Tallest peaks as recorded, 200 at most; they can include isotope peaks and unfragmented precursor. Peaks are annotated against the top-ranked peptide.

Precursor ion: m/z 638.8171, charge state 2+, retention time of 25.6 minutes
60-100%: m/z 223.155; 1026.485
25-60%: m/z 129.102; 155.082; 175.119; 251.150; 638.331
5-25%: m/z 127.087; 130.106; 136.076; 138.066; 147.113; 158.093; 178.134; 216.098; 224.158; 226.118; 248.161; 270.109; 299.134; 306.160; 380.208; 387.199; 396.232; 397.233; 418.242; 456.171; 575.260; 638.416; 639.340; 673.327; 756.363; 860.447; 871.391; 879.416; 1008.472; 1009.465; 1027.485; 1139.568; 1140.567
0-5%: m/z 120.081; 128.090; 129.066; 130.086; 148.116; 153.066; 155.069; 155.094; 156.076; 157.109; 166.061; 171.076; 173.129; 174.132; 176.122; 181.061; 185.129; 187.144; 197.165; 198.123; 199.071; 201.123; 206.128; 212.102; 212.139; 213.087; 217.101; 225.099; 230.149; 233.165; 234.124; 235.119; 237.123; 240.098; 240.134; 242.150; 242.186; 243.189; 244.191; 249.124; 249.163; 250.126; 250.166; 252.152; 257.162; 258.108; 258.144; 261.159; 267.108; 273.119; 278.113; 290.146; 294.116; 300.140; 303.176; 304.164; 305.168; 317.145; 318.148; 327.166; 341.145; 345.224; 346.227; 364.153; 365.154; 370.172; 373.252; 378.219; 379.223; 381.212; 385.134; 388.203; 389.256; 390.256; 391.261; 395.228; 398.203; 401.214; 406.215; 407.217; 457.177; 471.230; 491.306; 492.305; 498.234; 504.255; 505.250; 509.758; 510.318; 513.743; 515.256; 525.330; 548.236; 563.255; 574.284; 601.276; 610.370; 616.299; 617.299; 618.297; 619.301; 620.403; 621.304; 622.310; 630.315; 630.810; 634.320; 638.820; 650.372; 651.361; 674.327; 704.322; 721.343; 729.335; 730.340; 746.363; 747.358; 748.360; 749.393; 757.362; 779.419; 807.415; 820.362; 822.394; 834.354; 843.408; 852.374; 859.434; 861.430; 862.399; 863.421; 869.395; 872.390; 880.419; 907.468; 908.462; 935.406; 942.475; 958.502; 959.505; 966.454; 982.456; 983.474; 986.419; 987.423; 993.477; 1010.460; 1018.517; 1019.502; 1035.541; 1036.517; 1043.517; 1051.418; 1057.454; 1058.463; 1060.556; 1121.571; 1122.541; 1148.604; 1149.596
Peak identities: 175.119 = y1 +R; 290.146 = y2 +D; 418.242 = y3 +K; 634.320 = y5 +SE; 721.343 = y6 +S; 822.394 = y7 +T; 879.416 = y8 +G; 1026.485 = y9 +F; 513.743 = y9++; 1139.568 = y10 +I; 251.150 = b2 +HI; 157.109 = y1-H2O; 158.093 = y1-NH3; 273.119 = y2-NH3; 401.214 = y3-NH3; 616.299 = y5-H2O; 704.322 = y6-NH3; 1008.472 = y9-H2O; 1009.465 = y9-NH3; 1122.541 = y10-NH3; 380.208 = b3-H2O; 223.155 = a2; 638.820 = precursor++; 230.149 = internal EK-CO; 233.165 = internal IF-CO; 240.134 = internal EK-H2O; 258.144 = internal EK; 261.159 = internal IF; 120.081 = immonium F; 176.122 = y1 M+1; 224.158 = a2 M+1; 252.152 = b2 M+1; 381.212 = b3-H2O M+1; 617.299 = y5-H2O M+1; 880.419 = y8 M+1; 1010.460 = y9-NH3 M+1; 1027.485 = y9 M+1; 1140.567 = y10 M+1
Best hit: HIFGTSSEKDR
Estimated probability: 99%
Could also be: none
Formula: C54H85N17O19 | Calculated mass: 1275.6208 Da | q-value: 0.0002 | Organism: Treponema denticola | Precursor neutral mass: 1275.620 Da

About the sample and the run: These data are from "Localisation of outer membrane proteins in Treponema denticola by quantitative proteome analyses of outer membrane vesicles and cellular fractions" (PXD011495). Organism: Treponema denticola ATCC 35405. SDS-PAGE for 6 min, in-gel trypsin digestion, Orbitrap (Q Exactive) LC-MS/MS, label-free quantification with MaxQuant. Recorded for this sample: strain: ATCC 35405. Proteins were proteolysed with trypsin. Source instrument: Q Exactive.